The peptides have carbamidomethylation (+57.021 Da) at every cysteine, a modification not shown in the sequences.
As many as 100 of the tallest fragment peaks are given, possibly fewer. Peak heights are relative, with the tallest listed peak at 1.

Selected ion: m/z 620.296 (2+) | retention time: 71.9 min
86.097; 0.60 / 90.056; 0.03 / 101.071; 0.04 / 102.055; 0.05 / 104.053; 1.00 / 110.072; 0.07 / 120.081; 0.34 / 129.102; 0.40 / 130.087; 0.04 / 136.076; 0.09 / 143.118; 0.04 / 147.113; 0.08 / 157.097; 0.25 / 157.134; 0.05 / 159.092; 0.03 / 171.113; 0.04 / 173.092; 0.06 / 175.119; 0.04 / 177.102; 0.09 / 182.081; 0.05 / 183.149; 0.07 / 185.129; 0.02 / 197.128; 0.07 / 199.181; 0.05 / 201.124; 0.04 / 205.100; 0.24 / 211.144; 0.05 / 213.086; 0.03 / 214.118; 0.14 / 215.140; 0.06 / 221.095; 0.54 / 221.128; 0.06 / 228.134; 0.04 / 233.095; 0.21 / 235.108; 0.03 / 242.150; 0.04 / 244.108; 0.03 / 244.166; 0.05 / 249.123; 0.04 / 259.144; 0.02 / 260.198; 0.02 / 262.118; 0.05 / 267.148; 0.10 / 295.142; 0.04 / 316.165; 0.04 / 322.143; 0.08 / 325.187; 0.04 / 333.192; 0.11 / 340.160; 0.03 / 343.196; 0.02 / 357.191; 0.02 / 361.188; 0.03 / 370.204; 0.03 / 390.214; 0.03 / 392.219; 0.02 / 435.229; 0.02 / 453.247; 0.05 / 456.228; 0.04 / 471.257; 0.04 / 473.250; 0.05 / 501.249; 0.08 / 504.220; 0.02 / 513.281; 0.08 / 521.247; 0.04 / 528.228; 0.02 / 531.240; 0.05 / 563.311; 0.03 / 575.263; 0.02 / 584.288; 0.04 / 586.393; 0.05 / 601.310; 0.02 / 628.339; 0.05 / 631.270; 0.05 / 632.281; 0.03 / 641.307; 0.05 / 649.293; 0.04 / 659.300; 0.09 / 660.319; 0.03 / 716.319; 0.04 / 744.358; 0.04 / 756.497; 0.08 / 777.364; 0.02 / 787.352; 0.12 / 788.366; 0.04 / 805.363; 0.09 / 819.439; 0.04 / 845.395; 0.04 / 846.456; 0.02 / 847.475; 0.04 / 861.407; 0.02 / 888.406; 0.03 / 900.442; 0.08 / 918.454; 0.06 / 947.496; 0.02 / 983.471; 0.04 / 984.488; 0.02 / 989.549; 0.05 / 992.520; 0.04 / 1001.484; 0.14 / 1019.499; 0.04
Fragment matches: imm L/I 86.097, y1 90.056, imm M 104.053, imm F 120.081, a2 129.102, b2 157.097, internal AL-CO 157.134, internal AL 185.129, internal LT-H2O 197.128, internal TM-CO 205.100, b3 214.118, internal LT 215.140, y2 221.095, internal TM 233.095, internal GAL 242.150, internal GFG 262.118, y3 322.143, a4 333.192, internal GALT 343.196, b4 361.188, y4 435.229, b6-H2O 531.240, b8-H2O 659.300, b9-H2O 716.319, b10-H2O 787.352, b10 805.363, y10-H2O 861.407, b11-H2O 900.442, b11 918.454, b12-H2O 1001.484, b12 1019.499
Ranking: {"GVGFGMGAGALTMA": "99%"}
Calculated mass: 1238.5788 Da; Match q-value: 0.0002; Protein's organism: Psylliodes chrysocephalus; Order taken from the database: G1-V2, G5-A10

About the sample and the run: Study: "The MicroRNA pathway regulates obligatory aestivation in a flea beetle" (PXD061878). The sample was prepared from Psylliodes chrysocephalus. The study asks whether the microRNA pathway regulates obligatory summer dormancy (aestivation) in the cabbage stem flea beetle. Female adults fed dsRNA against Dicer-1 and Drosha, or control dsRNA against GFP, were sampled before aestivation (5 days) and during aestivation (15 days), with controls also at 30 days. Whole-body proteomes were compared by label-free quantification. Experimental condition: material: whole body, adult females (pool of 4). For digestion, trypsin was used. The mass spectrometer used was Q Exactive, with HCD as the fragmentation method.